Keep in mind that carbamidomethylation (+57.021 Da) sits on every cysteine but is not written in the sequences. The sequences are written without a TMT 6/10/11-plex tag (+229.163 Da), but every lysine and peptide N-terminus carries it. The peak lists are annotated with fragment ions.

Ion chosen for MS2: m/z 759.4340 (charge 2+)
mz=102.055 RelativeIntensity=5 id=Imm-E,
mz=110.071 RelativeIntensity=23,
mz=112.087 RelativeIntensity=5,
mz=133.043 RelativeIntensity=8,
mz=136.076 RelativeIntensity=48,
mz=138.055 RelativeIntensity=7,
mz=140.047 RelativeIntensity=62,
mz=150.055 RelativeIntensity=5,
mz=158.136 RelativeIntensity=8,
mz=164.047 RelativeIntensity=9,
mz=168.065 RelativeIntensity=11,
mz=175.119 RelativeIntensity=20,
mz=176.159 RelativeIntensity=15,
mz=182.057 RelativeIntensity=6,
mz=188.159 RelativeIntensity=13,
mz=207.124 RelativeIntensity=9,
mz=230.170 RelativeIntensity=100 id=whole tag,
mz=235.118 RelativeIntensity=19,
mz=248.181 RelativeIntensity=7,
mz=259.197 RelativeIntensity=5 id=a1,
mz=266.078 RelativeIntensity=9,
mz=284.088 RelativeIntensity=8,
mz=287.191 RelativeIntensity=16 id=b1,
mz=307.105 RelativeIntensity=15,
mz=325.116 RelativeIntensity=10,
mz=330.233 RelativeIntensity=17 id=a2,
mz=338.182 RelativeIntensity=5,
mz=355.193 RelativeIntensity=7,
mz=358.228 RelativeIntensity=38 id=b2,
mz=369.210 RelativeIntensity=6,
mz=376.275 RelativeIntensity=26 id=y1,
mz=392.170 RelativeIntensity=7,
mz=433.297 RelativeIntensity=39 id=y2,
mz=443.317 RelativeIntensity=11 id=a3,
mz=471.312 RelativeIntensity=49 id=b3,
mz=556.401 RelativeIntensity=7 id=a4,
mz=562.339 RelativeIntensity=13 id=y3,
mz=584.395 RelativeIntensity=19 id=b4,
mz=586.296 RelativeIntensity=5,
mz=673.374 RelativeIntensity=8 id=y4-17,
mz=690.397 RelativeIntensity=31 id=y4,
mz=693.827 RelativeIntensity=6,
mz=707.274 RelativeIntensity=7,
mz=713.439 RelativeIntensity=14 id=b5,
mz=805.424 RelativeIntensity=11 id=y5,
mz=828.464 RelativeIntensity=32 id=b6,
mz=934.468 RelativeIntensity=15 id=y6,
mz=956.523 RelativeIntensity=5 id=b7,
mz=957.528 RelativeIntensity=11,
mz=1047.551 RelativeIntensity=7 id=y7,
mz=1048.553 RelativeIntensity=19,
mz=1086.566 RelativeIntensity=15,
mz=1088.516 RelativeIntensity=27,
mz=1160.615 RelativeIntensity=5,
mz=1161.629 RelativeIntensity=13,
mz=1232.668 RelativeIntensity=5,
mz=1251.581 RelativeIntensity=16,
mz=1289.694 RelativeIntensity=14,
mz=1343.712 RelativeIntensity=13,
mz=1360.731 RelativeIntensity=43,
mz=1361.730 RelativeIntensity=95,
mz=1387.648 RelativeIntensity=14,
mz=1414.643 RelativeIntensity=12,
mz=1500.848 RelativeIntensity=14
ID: GALIEDQEGK [very high]
Modifications: only the fixed ones
Chemical formula: C60[13C]8H114N14[15N]2O22
Calculated monoisotopic mass: 1516.8503 Da
Protein: Nucleoredoxin (NEMVEDRAFT_v1g184789, A7S2B8)
Residues: 132-141
Organism: Nematostella vectensis

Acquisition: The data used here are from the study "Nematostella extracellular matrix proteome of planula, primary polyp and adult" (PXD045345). Derived from Nematostella vectensis. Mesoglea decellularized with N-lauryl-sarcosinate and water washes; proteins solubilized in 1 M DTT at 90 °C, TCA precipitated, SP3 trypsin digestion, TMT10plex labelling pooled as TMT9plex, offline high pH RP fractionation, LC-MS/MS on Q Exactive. Conditions of this sample: material: decellularized mesoglea (extracellular matrix). Protease: trypsin. MS used: Q Exactive.